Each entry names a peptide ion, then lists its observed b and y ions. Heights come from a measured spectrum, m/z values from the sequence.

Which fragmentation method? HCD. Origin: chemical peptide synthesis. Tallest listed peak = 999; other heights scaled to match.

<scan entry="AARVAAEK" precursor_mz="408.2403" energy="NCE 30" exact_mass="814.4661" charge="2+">
<mz_array>143.081 147.113 235.148 259.153 270.666 276.155 299.183 335.188 347.193 372.722 398.251 418.230 469.288 517.298 540.325 669.368 673.399 744.436</mz_array>
<intensity_array>50 599 20 20 20 80 60 20 60 20 40 50 190 40 609 999 20 10</intensity_array>
<ann>"b2" "y1" "b5^2" "y5^2" "b6^2" "y2" "b3" "b7^2" "y3" "y7^2" "b4" "y4" "b5" "y5" "b6" "b7" "y6" "y7"</ann>
</scan>

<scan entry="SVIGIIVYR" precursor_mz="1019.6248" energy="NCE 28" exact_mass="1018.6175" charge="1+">
<mz_array>175.119 187.108 300.192 338.182 357.213 437.251 470.297 550.335 583.381 682.450 720.440 845.513</mz_array>
<intensity_array>999 70 80 170 709 150 989 100 719 410 140 90</intensity_array>
<ann>"y1" "b2" "b3" "y2" "b4" "y3" "b5" "y4" "b6" "b7" "y6" "b8"</ann>
</scan>

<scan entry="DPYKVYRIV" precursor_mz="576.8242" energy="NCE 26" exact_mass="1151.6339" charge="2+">
<mz_array>213.087 376.150 387.271 389.253 461.743 470.784 518.285 519.311 550.335 603.314 649.403 777.498 940.561</mz_array>
<intensity_array>70 50 20 40 40 110 60 999 160 40 270 240 100</intensity_array>
<ann>"b2" "b3" "y3" "y6^2" "b7^2" "y7^2" "b8^2" "y8^2" "y4" "b5" "y5" "y6" "y7"</ann>
</scan>

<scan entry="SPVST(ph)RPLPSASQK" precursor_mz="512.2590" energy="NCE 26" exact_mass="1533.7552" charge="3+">
<mz_array>147.113 185.092 275.171 284.160 309.166 354.657 362.203 371.193 403.184 433.241 459.726 492.285 520.273 617.325 626.308 675.842 694.832 708.308 724.369 827.462 918.444</mz_array>
<intensity_array>328 656 45 194 373 104 75 89 89 60 194 104 134 716 537 999 60 75 134 179 134</intensity_array>
<ann>"y1" "b2" "y2" "b3" "y6^2" "b6^2" "y3" "b4" "b7^2" "y4" "b8^2" "y9^2" "y5" "y6" "y11^2" "y12^2" "b13^2" "b6" "y13^2" "y8" "b8"</ann>
</scan>

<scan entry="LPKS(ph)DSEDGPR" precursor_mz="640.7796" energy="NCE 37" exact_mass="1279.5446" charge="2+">
<mz_array>175.119 211.144 272.172 329.193 339.239 444.220 584.238 660.295 775.322 942.320</mz_array>
<intensity_array>130 110 70 999 100 80 659 350 290 180</intensity_array>
<ann>"y1" "b2" "y2" "y3" "b3" "y4" "y10^2" "y6" "y7" "y8"</ann>
</scan>

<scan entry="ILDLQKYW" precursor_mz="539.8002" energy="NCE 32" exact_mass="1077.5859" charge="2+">
<mz_array>205.097 227.175 342.202 368.160 455.286 496.255 583.345 624.314 737.398 852.425 874.503 965.509</mz_array>
<intensity_array>619 699 589 200 70 659 60 280 250 999 280 370</intensity_array>
<ann>"y1" "b2" "b3" "y2" "b4" "y3" "b5" "y4" "y5" "y6" "b7" "y7"</ann>
</scan>

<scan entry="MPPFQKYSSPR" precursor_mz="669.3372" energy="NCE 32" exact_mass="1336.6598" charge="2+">
<mz_array>175.119 229.101 272.172 326.153 359.204 446.236 506.764 555.291 601.280 603.817 609.299 737.394 865.453 1012.521 1109.574 1206.627</mz_array>
<intensity_array>20 90 30 50 20 40 20 210 30 999 100 100 110 90 689 50</intensity_array>
<ann>"y1" "b2" "y2" "b3" "y3" "y4" "y8^2" "y9^2" "b5" "y10^2" "y5" "y6" "y7" "y8" "y9" "y10"</ann>
</scan>

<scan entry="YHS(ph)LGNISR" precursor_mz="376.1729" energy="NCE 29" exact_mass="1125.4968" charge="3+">
<mz_array>175.119 188.121 234.568 262.151 301.130 375.235 468.128 489.278 546.299 752.276</mz_array>
<intensity_array>270 30 20 999 380 340 120 130 30 50</intensity_array>
<ann>"y1" "y3^2" "b3^2" "y2" "b2" "y3" "b3" "y4" "y5" "b6"</ann>
</scan>

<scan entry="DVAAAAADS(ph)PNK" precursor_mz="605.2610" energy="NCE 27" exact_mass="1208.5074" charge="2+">
<mz_array>147.113 215.103 286.140 357.177 358.208 427.176 428.214 462.695 498.213 499.251 525.207 547.748 570.288 640.234 711.271 782.308 853.345 924.382 995.419</mz_array>
<intensity_array>60 939 929 539 150 110 320 30 70 130 110 30 50 160 509 929 999 679 879</intensity_array>
<ann>"y1" "b2" "b3" "b4" "y3" "y8^2" "b5" "y9^2" "y10^2" "b6" "y4" "y11^2" "b7" "y5" "y6" "y7" "y8" "y9" "y10"</ann>
</scan>

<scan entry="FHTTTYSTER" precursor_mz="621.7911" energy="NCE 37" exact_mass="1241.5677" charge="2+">
<mz_array>175.119 285.135 304.162 386.182 405.209 492.241 548.257 655.305 756.352 857.400 958.448</mz_array>
<intensity_array>170 999 20 70 20 50 40 70 110 290 599</intensity_array>
<ann>"y1" "b2" "y2" "b3" "y3" "y4" "y9^2" "y5" "y6" "y7" "y8"</ann>
</scan>

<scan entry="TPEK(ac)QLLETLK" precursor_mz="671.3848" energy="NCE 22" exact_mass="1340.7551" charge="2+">
<mz_array>147.113 199.108 260.197 328.150 361.245 490.287 498.256 541.790 572.335 603.371 620.861 626.314 716.455 739.398 844.514 852.483 981.525 1014.619 1082.573 1143.662 1195.657</mz_array>
<intensity_array>170 130 110 120 280 320 250 50 450 200 999 170 190 120 350 170 150 190 90 230 70</intensity_array>
<ann>"y1" "b2" "y2" "b3" "y3" "y4" "b4" "b9^2" "y9^2" "y5" "y10^2" "b5" "y6" "b6" "y7" "b7" "b8" "y8" "b9" "y9" "b10"</ann>
</scan>

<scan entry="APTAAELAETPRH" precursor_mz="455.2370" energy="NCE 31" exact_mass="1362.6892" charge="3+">
<mz_array>156.077 169.097 205.119 255.643 270.145 312.178 341.182 355.683 409.231 412.219 476.746 510.278 512.265 541.262 547.783 598.307 639.321 646.833 654.346 710.358 725.383 823.442 854.425 952.485 1023.522</mz_array>
<intensity_array>170 350 130 150 190 60 170 90 999 230 60 729 230 390 190 140 949 80 200 909 80 340 50 110 90</intensity_array>
<ann>"y1" "b2" "y3^2" "y4^2" "b3" "y2" "b4" "y6^2" "y3" "b5" "y8^2" "y4" "y9^2" "b6" "y10^2" "y11^2" "y5" "y12^2" "b7" "y6" "b8" "y7" "b9" "y8" "y9"</ann>
</scan>